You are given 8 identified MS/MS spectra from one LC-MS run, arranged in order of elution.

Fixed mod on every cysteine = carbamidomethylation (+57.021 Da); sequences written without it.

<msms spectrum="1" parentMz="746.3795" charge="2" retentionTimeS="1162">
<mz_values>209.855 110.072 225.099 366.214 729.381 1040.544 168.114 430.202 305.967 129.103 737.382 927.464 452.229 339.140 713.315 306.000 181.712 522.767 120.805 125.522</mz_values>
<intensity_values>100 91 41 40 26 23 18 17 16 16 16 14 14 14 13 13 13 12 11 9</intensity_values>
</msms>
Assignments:
  110.072 immonium H
  225.099 b(2)
  1040.544 y(9)
  129.103 y(1)-H2O
  737.382 precursor-H2O(2+)
  927.464 y(8)
  452.229 b(4)
  339.140 b(3)
  713.315 y(6)
Interpretation: HSNIIITHGEENK (90%)
Mods: none; Formula: C63H102N20O22; Mass error: -2.2 ppm; Matched intensity: 47%; Bonds covered: 5 of 12

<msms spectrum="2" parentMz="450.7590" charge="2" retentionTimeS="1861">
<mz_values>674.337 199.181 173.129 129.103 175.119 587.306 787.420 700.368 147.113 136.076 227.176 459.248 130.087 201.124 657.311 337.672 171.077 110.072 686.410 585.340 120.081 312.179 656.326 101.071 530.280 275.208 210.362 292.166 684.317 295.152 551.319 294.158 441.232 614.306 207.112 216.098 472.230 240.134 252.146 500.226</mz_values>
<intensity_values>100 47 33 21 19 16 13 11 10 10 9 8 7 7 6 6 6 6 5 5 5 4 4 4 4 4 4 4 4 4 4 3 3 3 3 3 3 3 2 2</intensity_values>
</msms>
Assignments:
  674.337 y(6)
  199.181 a(2)
  173.129 internal LS-CO
  175.119 y(1)
  587.306 y(5)
  787.420 y(7)
  227.176 b(2)
  459.248 y(3)
  201.124 internal LS
  657.311 y(6)-NH3
  337.672 y(6)(2+)
  110.072 immonium H
  120.081 immonium F
  312.179 y(2)
  656.326 y(6)-H2O
  530.280 y(4)
  295.152 y(2)-NH3
  294.158 y(5)(2+)
  216.098 internal SGA
Interpretation: LLSGAFHR (90%)
Mods: none; Formula: C41H65N13O10; Mass error: +6.3 ppm; Matched intensity: 72%; Bonds covered: 7 of 7

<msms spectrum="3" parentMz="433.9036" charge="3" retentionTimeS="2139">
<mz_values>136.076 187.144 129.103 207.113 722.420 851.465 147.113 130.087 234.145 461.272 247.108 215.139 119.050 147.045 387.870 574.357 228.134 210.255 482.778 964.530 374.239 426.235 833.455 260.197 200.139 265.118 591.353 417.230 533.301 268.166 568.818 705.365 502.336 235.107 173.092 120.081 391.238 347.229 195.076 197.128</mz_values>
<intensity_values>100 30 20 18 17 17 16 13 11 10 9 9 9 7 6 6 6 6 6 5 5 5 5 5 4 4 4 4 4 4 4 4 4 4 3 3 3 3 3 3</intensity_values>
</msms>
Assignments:
  136.076 immonium Y
  187.144 internal TL-CO
  129.103 y(1)-H2O
  207.113 a(2)
  722.420 y(6)
  851.465 y(7)
  147.113 y(1)
  130.087 y(1)-NH3
  215.139 internal TL
  228.134 internal NI
  482.778 y(8)(2+)
  374.239 y(3)
  426.235 y(7)(2+)
  833.455 y(7)-H2O
  260.197 y(2)
  200.139 internal NI-CO
  417.230 y(7)-H2O(2+)
  533.301 y(9)(2+)
  568.818 y(10)(2+)
  502.336 y(4)
  235.107 b(2)
  173.092 internal AT
  197.128 internal TL-H2O
Interpretation: YATLEGYKNIK (99%)
Mods: none; Formula: C60H94N14O18; Mass error: +1.5 ppm; Matched intensity: 75%; Bonds covered: 9 of 10

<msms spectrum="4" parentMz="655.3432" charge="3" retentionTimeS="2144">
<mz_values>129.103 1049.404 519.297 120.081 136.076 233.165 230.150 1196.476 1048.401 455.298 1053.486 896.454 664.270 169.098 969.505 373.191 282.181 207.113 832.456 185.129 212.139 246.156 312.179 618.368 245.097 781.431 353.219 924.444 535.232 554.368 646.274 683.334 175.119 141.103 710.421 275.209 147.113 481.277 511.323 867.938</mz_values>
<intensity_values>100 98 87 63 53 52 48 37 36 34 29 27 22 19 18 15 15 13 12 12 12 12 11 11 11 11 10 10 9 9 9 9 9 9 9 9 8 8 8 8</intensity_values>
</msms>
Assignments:
  129.103 y(1)-H2O
  519.297 y(4)
  136.076 immonium Y
  230.150 b(2)
  455.298 y(4)-CH4SO
  896.454 y(7)
  969.505 b(10)
  373.191 internal PM[Oxidation]K
  282.181 internal PAL
  832.456 y(7)-CH4SO
  212.139 b(2)-H2O
  618.368 y(5)
  781.431 y(6)
  353.219 internal PALA
  554.368 y(5)-CH4SO
  710.421 b(7)
  275.209 y(2)
  147.113 y(1)
  481.277 internal PALAQ
  511.323 b(5)
  867.938 y(16)(2+)
Interpretation: KTPALAQSDGVDYVPM[Oxidation]KK (99%)
Mods: oxidation on M16; Formula: C86H142N22O28S; Mass error: -0.4 ppm; Matched intensity: 52%; Bonds covered: 10 of 17

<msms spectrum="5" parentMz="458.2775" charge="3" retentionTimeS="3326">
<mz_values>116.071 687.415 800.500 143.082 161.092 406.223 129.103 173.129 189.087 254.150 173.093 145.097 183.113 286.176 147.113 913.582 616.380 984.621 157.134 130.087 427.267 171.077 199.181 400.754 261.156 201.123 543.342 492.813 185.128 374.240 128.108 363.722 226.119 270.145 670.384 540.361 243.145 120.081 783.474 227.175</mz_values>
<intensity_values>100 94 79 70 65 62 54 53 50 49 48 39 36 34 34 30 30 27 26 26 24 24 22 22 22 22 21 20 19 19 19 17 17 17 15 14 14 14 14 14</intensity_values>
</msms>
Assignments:
  687.415 y(6)
  800.500 y(7)
  161.092 a(2)
  129.103 y(1)-H2O
  173.129 internal TV-CO
  189.087 b(2)
  173.093 internal TA
  145.097 internal TA-CO
  183.113 internal TV-H2O
  286.176 internal TAL
  147.113 y(1)
  913.582 y(8)
  616.380 y(5)
  984.621 y(9)
  157.134 internal AL-CO
  130.087 y(1)-NH3
  427.267 internal LANK
  171.077 b(2)-H2O
  199.181 internal LL-CO
  400.754 y(7)(2+)
  261.156 y(2)
  201.123 internal TV
  543.342 y(10)(2+)
  492.813 y(9)(2+)
  185.128 internal AL
  374.240 y(3)
  270.145 b(3)-H2O
  670.384 y(6)-NH3
  243.145 y(2)-H2O
  783.474 y(7)-NH3
  227.175 internal LL
Interpretation: STVTALLANKLNK (99%)
Mods: none; Formula: C60H109N17O19; Mass error: +1.5 ppm; Matched intensity: 74%; Bonds covered: 10 of 12

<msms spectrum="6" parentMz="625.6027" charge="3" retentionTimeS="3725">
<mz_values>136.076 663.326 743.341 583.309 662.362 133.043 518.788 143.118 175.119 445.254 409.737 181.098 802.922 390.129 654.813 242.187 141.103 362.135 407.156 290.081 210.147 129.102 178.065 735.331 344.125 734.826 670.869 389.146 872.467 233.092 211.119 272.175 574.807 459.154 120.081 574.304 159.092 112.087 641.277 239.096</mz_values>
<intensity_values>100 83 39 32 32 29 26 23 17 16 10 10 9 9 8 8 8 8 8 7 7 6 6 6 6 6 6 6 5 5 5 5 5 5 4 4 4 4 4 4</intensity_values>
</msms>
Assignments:
  136.076 immonium Y
  663.326 y(10)(2+)
  743.341 y(11)(2+)
  583.309 y(9)(2+)
  662.362 y(5)
  133.043 immonium C(cam)
  518.788 y(8)(2+)
  175.119 y(1)
  445.254 y(7)(2+)
  409.737 y(6)(2+)
  390.129 b(3)
  654.813 y(10)-NH3(2+)
  362.135 a(3)
  290.081 internal CE
  735.331 y(11)-NH3(2+)+i
  734.826 y(11)-NH3(2+)
  872.467 y(7)-NH3
  574.807 y(9)-H2O(2+)+i
  120.081 immonium F
  574.304 y(9)-H2O(2+)
  112.087 immonium R-NH3
Interpretation: [Gln->pyro-Glu]-QDYCCEFARPYINR (99%)
Mods: cyclisation to pyroglutamate on the N-terminus; Formula: C81H115N23O25S2; Mass error: -0.7 ppm; Matched intensity: 77%; Bonds covered: 8 of 13

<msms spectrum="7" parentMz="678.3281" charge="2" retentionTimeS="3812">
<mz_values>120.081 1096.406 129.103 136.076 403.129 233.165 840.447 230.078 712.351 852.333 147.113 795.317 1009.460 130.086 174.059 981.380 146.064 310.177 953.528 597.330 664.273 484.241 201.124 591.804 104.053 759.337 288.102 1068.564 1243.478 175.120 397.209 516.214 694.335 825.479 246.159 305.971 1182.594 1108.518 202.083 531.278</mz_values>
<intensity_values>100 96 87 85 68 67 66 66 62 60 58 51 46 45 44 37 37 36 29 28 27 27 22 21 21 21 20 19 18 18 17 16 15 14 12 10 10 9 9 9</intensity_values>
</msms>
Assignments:
  129.103 y(1)-H2O
  136.076 immonium Y
  403.129 b(3)
  840.447 y(7)
  230.078 internal ND
  712.351 y(6)
  147.113 y(1)
  130.086 y(1)-NH3
  174.059 b(1)
  146.064 a(1)
  310.177 y(2)
  953.528 y(8)
  597.330 y(5)
  484.241 y(4)
  201.124 internal LS
  591.804 y(10)(2+)
  104.053 immonium M
  759.337 b(6)
  288.102 b(2)
  1068.564 y(9)
  397.209 y(3)
  516.214 b(4)
  694.335 y(6)-H2O
  1182.594 y(10)
  202.083 internal ND-CO
Interpretation: [Acetyl]-MNDIKDLSSYK (99%)
Mods: acetylation on the N-terminus; Formula: C58H94N14O21S; Mass error: -1.6 ppm; Matched intensity: 62%; Bonds covered: 10 of 10
Another precursor seems to contribute: LFDEGMECEAR/2 at m/z 678.78, with y(1) 175.120, y(2) 246.159, y(5) 664.273, y(6) 795.317, y(7) 852.333, y(8) 981.380, y(9) 1096.406, y(10) 1243.478

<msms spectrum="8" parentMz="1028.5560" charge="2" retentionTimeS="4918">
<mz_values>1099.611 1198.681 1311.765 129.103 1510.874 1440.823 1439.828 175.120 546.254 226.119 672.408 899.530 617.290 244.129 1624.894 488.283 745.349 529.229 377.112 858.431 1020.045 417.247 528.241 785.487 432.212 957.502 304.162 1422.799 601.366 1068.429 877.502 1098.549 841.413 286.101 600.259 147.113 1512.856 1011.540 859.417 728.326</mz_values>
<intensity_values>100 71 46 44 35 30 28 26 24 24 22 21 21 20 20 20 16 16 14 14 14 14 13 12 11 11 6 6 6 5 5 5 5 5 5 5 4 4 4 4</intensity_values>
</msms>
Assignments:
  1099.611 y(10)
  1198.681 y(11)
  1311.765 y(12)
  1510.874 y(14)
  1440.823 y(13)+i
  1439.828 y(13)
  175.120 y(1)
  546.254 b(5)
  672.408 y(6)
  899.530 y(8)
  617.290 b(6)
  244.129 internal DK
  1624.894 y(15)
  488.283 y(4)
  745.349 b(7)
  529.229 b(5)-NH3
  858.431 b(8)
  1020.045 precursor-NH3(2+)
  417.247 y(3)
  528.241 b(5)-H2O
  785.487 y(7)
  432.212 b(4)
  957.502 b(9)
  304.162 y(2)
  1422.799 y(13)-NH3
  601.366 y(5)
  841.413 b(8)-NH3
  286.101 b(3)-H2O
  600.259 b(6)-NH3
  1011.540 y(9)-NH3
  728.326 b(7)-NH3
Interpretation: STDKNAQLVAENIALAIER (99%)
Mods: none; Formula: C87H150N26O31; Mass error: +0.7 ppm; Matched intensity: 85%; Bonds covered: 14 of 18

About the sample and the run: Biological source: Clostridioides difficile 630. Sample details: strain: 630; material: spores; extract: total spore proteins, urea 8 M. Enzyme: trypsin. Instrument: Q Exactive HF (fragmentation by HCD).